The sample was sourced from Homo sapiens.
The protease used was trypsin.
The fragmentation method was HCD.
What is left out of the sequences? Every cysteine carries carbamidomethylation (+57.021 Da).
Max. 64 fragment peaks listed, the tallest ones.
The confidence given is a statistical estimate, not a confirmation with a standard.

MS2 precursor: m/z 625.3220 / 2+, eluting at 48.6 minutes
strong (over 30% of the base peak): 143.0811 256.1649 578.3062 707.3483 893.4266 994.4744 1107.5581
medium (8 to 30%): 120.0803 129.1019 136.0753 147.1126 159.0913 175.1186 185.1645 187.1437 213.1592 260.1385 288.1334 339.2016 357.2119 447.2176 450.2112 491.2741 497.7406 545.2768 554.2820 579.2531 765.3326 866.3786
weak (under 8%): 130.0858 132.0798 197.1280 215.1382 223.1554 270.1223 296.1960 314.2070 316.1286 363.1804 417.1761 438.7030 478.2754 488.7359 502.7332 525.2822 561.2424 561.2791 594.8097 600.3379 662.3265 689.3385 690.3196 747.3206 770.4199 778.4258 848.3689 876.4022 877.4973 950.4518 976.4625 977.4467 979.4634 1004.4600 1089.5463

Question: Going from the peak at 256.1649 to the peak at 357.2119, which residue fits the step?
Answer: A residue mass of 101.0477, that of threonine (T), matches the observed gap of 101.0470.

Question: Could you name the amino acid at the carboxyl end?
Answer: Residue: lysine (K).

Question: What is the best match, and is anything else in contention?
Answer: (+43.01)-VLTWESGMRK
Probability: 0.99
Other possibilities: nothing close

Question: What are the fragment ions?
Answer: 129.1019: y1-H2O+, 130.0858: y1-NH3+, 143.0811: b1+, 147.1126: y1+, 159.0913: W immonium, 187.1437: int. LT-CO, 197.1280: int. LT-H2O, 215.1382: int. LT, 256.1649: b2+, 260.1385: int. TW-CO, 270.1223: int. TW-H2O, 288.1334: int. TW, 316.1286: int. WE, 339.2016: b3-H2O+, 357.2119: b3+, 417.1761: int. TWE, 438.7030: y7-NH3++, 447.2176: y7++, 488.7359: y8-H2O++, 491.2741: y4+, 497.7406: y8++, 525.2822: b4-H2O+, 545.2768: y9-H2O++, 554.2820: y9++, 561.2791: y5-NH3+, 578.3062: y5+, 689.3385: y6-H2O+, 690.3196: y6-NH3+, 707.3483: y6+, 876.4022: y7-NH3+, 893.4266: y7+, 976.4625: y8-H2O+, 977.4467: y8-NH3+, 994.4744: y8+, 1089.5463: y9-H2O+, 1107.5581: y9+

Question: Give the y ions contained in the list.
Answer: y1, y4, y5, y6, y7, y8 and y9.

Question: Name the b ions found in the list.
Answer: b1, b2 and b3.